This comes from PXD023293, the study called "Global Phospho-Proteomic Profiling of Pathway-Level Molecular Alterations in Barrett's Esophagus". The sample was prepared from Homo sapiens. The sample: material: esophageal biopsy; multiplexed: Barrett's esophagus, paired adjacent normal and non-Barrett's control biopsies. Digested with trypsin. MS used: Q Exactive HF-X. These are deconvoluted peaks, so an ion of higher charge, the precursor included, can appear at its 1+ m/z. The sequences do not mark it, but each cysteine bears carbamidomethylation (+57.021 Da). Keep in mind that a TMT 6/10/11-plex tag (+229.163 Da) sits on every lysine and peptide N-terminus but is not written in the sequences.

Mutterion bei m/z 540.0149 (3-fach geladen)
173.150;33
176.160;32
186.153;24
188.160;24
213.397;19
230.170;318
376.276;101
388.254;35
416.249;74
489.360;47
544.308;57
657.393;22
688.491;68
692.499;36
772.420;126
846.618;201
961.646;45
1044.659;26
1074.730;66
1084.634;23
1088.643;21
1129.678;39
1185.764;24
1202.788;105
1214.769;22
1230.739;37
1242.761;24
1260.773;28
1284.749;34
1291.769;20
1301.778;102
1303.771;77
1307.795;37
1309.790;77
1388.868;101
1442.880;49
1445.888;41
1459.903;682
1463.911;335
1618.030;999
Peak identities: 376.276 (y1), 489.360 (y2), 846.618 (y3), 961.646 (y4), 1074.730 (y5), 1202.788 (y6), 416.249 (b1), 544.308 (b2), 657.393 (b3), 772.420 (b4), 1129.678 (b5), 1242.761 (b6), 1185.764 (y6-NH3), 388.254 (a1), 1214.769 (a6), 1618.030 (precursor), 230.170 (intact tag)
Likeliest peptide: WQLDKIK, 99%
Mods: only the fixed ones
Chemical formula: C68[13C]12H131N14[15N]3O17
Explained intensity: 55%
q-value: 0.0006
Measured neutral mass: 1617.023 Da
Order taken from the database: none